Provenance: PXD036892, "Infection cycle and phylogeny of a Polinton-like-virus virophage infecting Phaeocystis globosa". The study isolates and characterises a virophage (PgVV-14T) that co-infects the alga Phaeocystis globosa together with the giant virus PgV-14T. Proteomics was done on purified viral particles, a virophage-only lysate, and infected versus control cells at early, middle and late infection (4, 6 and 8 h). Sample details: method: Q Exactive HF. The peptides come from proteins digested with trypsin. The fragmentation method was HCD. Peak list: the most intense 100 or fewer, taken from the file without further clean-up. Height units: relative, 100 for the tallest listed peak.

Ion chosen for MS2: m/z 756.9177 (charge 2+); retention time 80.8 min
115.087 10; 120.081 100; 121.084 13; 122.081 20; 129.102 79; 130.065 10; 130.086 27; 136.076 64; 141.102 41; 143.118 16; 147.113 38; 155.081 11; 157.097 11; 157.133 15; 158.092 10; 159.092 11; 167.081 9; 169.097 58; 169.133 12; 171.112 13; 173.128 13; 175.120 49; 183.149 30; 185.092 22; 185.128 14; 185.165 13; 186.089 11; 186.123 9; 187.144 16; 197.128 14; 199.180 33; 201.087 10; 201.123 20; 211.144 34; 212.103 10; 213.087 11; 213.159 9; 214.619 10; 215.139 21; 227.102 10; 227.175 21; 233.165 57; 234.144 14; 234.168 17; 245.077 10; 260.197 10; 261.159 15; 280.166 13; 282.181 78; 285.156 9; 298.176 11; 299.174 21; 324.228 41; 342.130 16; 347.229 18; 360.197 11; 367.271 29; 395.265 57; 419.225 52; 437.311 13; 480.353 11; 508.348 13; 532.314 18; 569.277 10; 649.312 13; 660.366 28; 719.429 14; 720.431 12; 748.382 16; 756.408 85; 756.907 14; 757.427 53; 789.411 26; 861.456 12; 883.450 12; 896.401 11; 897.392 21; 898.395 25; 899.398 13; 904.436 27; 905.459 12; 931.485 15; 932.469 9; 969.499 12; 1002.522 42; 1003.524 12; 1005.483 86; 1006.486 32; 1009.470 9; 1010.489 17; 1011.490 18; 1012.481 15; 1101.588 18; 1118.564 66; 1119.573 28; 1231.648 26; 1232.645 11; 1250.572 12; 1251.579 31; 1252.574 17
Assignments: {"147.113": "y1 +K", "234.144": "y2 +S", "419.225": "y4 +GQ", "532.314": "y5 +I", "660.366": "y7 +GA", "789.411": "y8 +E", "904.436": "y9 +D", "1005.483": "y10 +T", "1118.564": "y11 +L", "1231.648": "y12 +L", "169.097": "b2 +AP", "282.181": "b3 +L", "395.265": "b4 +L", "508.348": "b5 +L", "129.102": "y1-H2O", "130.086": "y1-NH3", "141.102": "a2", "367.271": "a4", "480.353": "a5", "324.228": "PLL internal", "437.311": "PLLL internal", "1006.486": "y10 isotope", "1119.573": "y11 isotope", "1232.645": "y12 isotope"}
Top candidate: APLLLTDEGAIGQSK
Match confidence: very high, 99%
Modified residues: none | Monoisotopic mass: 1511.8195 Da | Error: +0.9 ppm | Share of listed intensity explained: 38% | Bonds covered: 11 of 14 | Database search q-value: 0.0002 | From protein: GST N-terminal domain-containing protein (PANT1444_LOCUS9384, A0A7S0HJT3) | Position in protein: 79-93 | Observed mass: 1511.821 Da | Order not fixed by the main ion series: A1-P2, G9-A10, G12-Q13